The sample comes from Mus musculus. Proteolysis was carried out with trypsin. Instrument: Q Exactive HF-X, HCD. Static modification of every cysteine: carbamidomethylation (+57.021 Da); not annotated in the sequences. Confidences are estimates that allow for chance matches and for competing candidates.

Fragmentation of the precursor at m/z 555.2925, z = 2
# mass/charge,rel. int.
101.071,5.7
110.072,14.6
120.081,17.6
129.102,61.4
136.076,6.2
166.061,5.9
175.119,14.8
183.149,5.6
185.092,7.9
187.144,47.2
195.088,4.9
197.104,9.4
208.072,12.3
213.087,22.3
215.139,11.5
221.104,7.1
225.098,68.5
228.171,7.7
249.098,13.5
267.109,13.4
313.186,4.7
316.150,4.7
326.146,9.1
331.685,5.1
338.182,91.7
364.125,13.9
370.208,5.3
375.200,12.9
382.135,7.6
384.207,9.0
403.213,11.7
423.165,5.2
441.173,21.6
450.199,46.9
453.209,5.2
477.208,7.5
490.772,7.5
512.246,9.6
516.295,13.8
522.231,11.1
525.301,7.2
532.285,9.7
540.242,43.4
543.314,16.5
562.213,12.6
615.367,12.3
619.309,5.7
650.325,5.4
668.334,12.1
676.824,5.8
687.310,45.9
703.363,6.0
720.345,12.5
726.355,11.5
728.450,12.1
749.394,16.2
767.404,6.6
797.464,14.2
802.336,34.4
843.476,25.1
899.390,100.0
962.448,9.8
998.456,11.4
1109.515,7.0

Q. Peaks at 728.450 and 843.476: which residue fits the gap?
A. Gap of 115.026 observed, consistent with residue mass 115.027 for aspartate (D).

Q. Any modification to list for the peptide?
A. Negative.

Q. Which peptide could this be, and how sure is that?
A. EHDLVLPMR
Estimated confidence: 99%

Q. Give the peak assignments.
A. 110.07 = immonium H, 175.12 = y1+, 249.10 = b2-H2O+, 267.11 = b2+, 364.13 = b3-H2O+, 382.14 = b3+, 403.21 = y3+, 477.21 = b4-H2O+, 490.77 = y8++, 516.30 = y4+, 615.37 = y5+, 728.45 = y6+, 843.48 = y7+
Further peaks fit a co-eluting peptide: TLVDKFNQGMANTAR, 3+, precursor 555.95. Ions: 215.14 = b2+, 532.29 = y5+, 720.35 = y7+, 962.45 = y9+, 1109.52 = y10+